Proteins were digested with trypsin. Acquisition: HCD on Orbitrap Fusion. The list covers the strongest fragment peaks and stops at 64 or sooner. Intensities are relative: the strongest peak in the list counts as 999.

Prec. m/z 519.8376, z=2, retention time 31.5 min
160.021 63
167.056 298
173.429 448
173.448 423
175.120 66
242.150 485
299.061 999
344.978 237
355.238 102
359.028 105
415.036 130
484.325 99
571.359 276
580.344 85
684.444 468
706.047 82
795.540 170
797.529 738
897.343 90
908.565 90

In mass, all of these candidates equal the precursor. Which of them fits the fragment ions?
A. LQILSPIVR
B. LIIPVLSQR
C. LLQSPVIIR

The answer is LQILSPIVR, option A. Matched fragment ions of the b and y series: 7 for A, 1 for B and 3 for C.

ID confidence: very high
Peak annotations:
- y1 +R, 175.120
- y4 +PIV, 484.325
- y5 +S, 571.359
- y6 +L, 684.444
- y7 +I, 797.529
- b2 +LQ, 242.150
- b3 +I, 355.238
- y8-NH3, 908.565